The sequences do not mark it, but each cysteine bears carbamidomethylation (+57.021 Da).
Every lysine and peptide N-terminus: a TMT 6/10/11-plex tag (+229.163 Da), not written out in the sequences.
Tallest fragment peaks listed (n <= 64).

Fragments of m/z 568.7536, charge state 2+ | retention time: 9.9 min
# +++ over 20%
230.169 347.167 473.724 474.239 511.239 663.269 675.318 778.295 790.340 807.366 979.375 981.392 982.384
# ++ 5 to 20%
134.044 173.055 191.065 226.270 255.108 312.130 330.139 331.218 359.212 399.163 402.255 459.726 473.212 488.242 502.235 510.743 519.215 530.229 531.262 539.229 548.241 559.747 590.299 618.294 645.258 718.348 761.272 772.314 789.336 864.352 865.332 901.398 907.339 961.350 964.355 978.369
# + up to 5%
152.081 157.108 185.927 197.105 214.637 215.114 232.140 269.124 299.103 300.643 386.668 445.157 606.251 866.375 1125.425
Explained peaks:
- y1, 134.044
- y2-H2O, 173.055
- y2, 191.065
- whole tag, 230.169
- y3-NH3, 330.139
- a1, 331.218
- y3, 347.167
- b1, 359.212
- b7 2+, 473.724
- b2, 474.239
- b8 2+, 502.235
- y5, 519.215
- b3, 531.262
- prec-H2O 2+, 559.747
- a4, 590.299
- y6, 606.251
- b4, 618.294
- y7-H2O, 645.258
- y7, 663.269
- b5, 675.318
- y8-NH3, 761.272
- y8, 778.295
- b6, 790.340
ID: EDGSGDRGD
Estimated confidence: 99%
Modifications: only the fixed ones | Calculated monoisotopic mass: 1135.4944 Da | Explained intensity: 55% | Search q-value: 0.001 | Organism: Homo sapiens | Measured neutral mass: 1135.493 Da | Termini: one end was not made by the enzyme | Residues whose order the peaks leave open: none

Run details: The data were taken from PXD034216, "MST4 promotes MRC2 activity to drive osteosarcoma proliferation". The sample was obtained from Homo sapiens. Experimental condition: strain: SaOS-2; material: osteosarcoma cells; tmt mix: MST4 overexpression and empty vector control, three replicates each. Protein digestion was performed with trypsin. Tandem mass spectra were obtained on Orbitrap Fusion by means of HCD fragmentation.